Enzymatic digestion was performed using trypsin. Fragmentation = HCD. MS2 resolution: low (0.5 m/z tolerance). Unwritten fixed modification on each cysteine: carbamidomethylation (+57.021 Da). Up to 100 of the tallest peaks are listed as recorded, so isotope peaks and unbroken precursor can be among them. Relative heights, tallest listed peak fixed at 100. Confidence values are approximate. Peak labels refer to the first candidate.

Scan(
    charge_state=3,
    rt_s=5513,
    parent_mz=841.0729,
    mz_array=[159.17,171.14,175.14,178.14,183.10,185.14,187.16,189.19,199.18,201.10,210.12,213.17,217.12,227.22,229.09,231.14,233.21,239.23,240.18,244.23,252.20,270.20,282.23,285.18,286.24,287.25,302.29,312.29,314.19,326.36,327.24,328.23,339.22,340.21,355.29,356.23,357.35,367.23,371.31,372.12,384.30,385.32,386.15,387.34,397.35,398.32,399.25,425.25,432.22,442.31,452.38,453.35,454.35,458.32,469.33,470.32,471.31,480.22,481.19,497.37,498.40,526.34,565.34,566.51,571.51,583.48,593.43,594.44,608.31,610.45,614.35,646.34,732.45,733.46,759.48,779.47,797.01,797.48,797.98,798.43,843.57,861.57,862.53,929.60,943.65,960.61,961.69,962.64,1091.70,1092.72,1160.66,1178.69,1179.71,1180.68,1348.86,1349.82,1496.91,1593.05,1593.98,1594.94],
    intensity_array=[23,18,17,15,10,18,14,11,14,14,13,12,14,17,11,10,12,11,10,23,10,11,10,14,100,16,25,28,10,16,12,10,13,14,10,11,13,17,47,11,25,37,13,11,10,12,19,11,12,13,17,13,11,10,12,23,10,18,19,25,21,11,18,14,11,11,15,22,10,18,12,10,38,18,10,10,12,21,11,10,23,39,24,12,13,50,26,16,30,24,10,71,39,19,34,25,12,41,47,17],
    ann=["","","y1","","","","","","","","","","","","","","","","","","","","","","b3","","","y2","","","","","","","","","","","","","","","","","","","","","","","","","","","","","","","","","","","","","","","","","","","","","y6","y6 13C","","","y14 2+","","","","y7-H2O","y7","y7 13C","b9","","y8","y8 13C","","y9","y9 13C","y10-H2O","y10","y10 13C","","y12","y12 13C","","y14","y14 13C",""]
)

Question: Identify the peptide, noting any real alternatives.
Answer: IGDLVSTDQPFGLSMVESGFEHR
Conf.: 99%

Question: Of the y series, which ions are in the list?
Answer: y1, y2, y6, y7, y8, y9, y10, y12 and y14.

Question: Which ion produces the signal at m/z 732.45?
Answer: What appears at m/z 732.45 is y6, namely the last 6 residues (SGFEHR), charge 1+.